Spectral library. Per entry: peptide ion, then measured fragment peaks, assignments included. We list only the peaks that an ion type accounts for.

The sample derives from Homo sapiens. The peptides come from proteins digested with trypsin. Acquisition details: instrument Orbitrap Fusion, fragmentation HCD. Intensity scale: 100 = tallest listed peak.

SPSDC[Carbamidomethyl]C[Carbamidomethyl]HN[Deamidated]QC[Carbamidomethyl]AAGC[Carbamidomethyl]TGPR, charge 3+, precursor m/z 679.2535
110.071 = 3.8% = imm(H); 133.043 = 6.2% = imm(C(cam)); 157.097 = 82.2% = a2;
185.092 = 51.8% = b2; 254.113 = 4.2% = b3-H2O; 272.123 = 3.6% = b3;
298.097 = 4.9% = internal C[Carbamidomethyl]H; 300.118 = 4.3% = internal PSD; 329.193 = 10.6% = y3;
369.139 = 4.7% = b4-H2O; 387.150 = 4.0% = b4; 430.240 = 14.7% = y4;
480.154 = 4.9% = b8++; 530.226 = 11.6% = y10-H2O++; 541.183 = 8.7% = internal C[Carbamidomethyl]HN[Deamidated]Q;
544.181 = 6.0% = b9++; 573.151 = 10.3% = internal DC[Carbamidomethyl]C[Carbamidomethyl]H; 590.270 = 16.8% = y5;
647.292 = 83.6% = y6; 650.242 = 30.4% = y17+++; 656.271 = 3.9% = y12-H2O++;
665.275 = 16.1% = y12++; 673.583 = 3.7% = p-NH3+++; 718.329 = 100.0% = y7;
736.771 = 4.0% = y13-NH3++; 745.288 = 6.3% = y13++; 757.235 = 4.5% = internal PSDC[Carbamidomethyl]C[Carbamidomethyl]H;
789.366 = 64.6% = y8; 825.305 = 18.2% = y14++; 844.271 = 4.0% = b7;
874.309 = 5.9% = y15-NH3++; 874.813 = 9.8% = y15-NH3++ iso1; 882.819 = 26.4% = y15++;
917.329 = 5.0% = y16-H2O++; 917.822 = 26.2% = y16-NH3++; 926.335 = 97.9% = y16++;
949.398 = 77.1% = y9; 974.859 = 4.9% = y17++; 975.363 = 10.1% = y17++ iso1;
1060.431 = 11.0% = y10-NH3; 1077.456 = 53.4% = y10; 1087.359 = 5.9% = b9;
1174.479 = 9.2% = y11-H2O; 1175.464 = 4.6% = y11-NH3; 1192.486 = 41.3% = y11;
1329.550 = 5.1% = y12
Match probability: 98%

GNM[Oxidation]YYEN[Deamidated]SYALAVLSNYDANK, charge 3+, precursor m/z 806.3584
129.102 = 4.7% = y1-H2O; 130.085 = 2.6% = y1-NH3; 136.076 = 40.0% = imm(Y);
171.112 = 3.1% = internal AV; 185.128 = 5.4% = internal AL; 185.165 = 5.0% = internal VL-CO;
202.082 = 3.9% = internal SN; 213.159 = 5.6% = internal VL; 244.129 = 4.2% = y2-NH3;
261.155 = 15.7% = y2; 279.097 = 4.5% = internal YD; 302.079 = 2.5% = b3-NH3;
315.166 = 3.5% = y3-NH3; 319.106 = 27.0% = b3; 332.192 = 18.2% = y3;
447.219 = 20.3% = y4; 454.175 = 3.3% = a4; 465.142 = 3.0% = b4-NH3;
480.171 = 3.9% = internal SNYD; 482.170 = 5.5% = b4; 593.254 = 3.4% = y5-NH3;
610.282 = 18.8% = y5; 645.234 = 4.1% = b5; 707.300 = 3.5% = y6-NH3;
724.326 = 25.9% = y6; 757.248 = 3.3% = b6-NH3; 774.273 = 5.0% = b6;
794.335 = 5.8% = y7-NH3; 811.357 = 100.0% = y7; 907.415 = 3.5% = y8-NH3;
924.441 = 80.1% = y8; 958.323 = 9.0% = b8-H2O; 976.334 = 9.6% = b8;
1006.485 = 3.8% = y9-NH3; 1023.511 = 45.3% = y9; 1094.550 = 32.3% = y10;
1121.391 = 3.5% = b9-H2O; 1139.392 = 3.4% = b9; 1192.427 = 8.7% = b10-H2O;
1193.416 = 13.1% = b10-NH3; 1207.635 = 10.7% = y11; 1210.430 = 23.8% = b10;
1394.555 = 4.0% = b12
Match probability: 95%